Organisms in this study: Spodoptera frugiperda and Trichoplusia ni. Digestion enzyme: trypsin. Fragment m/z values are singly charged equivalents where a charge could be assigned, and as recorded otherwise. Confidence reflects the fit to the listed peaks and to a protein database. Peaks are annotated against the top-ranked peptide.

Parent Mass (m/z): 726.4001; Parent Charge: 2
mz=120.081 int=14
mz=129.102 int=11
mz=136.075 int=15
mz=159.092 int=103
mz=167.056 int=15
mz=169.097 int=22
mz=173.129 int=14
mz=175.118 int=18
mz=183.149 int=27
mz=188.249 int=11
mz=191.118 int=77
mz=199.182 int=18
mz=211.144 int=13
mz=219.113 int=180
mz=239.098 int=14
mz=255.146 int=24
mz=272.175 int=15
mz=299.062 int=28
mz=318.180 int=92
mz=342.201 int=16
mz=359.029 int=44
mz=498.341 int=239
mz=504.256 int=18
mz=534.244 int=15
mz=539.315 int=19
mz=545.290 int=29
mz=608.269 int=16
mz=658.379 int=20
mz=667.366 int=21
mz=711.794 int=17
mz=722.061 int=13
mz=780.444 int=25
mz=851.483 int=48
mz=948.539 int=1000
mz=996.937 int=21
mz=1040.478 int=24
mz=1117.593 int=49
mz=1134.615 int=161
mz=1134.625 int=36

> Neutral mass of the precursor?
It is 1450.786 Da, since (m/z − 1.00728) × 2 gives that value.

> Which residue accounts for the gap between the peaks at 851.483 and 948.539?
Observed difference: 97.056. Matching residue: proline (P). Residue mass: 97.053.

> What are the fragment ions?
175.12 (y1 +R) | 667.37 (y5) | 780.44 (y6 +I) | 851.48 (y7 +A) | 948.54 (y8 +P) | 1134.62 (y9 +W) | 219.11 (b2 +AF) | 318.18 (b3 +V) | 504.26 (b4 +W) | 1117.59 (y9-NH3) | 191.12 (a2) | 169.10 (internal-PA) | 120.08 (immonium F) | 159.09 (immonium W)

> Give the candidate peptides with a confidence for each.
AFVWPAIQHVQR - high, 99%

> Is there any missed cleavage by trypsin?
No, none.

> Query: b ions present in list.
b2, b3 and b4.